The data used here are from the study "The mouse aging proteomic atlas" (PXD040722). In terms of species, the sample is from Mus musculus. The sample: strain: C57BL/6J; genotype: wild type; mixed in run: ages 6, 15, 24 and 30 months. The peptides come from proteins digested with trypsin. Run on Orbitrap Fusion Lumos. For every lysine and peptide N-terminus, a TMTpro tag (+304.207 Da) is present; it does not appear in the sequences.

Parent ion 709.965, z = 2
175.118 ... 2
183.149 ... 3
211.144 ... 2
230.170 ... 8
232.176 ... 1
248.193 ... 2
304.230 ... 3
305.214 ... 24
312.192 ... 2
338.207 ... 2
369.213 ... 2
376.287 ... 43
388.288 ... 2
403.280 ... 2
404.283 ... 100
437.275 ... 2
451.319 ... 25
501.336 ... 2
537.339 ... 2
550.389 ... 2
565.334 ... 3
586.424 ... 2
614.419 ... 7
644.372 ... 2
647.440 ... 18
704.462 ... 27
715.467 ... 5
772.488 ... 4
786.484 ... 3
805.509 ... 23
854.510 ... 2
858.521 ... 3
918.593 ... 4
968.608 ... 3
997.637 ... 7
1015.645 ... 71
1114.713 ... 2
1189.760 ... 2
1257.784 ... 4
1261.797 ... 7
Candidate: VPLTGPVK
Match confidence: high
Mods: only the fixed ones
Molecular formula: C54[13C]14H117N11[15N]4O16
Intensity explained: 88%
Bond coverage: 7 of 7
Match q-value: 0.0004
Order not fixed by the main ion series: none
Fragment ions:
| m/z | ion |
|---|---|
| 404.283 | b1 |
| 1015.645 | y7 |
| 376.287 | a1 |
| 704.462 | y4 |
| 451.319 | y1 |
| 305.214 | cleaved tag |
| 805.509 | y5 |
| 647.440 | y3 |
| 614.419 | b3 |
| 997.637 | y7-H2O |
| 715.467 | b4 |
| 772.488 | b5 |
| 918.593 | y6 |
| 183.149 | internal PL-CO |
| 968.608 | b7 |
| 565.334 | internal PLTGPV |
| 312.192 | internal PLT |
| 211.144 | internal PL |
| 586.424 | a3 |
| 550.389 | y2 |
| 369.213 | internal PLTG |
| 501.336 | b2 |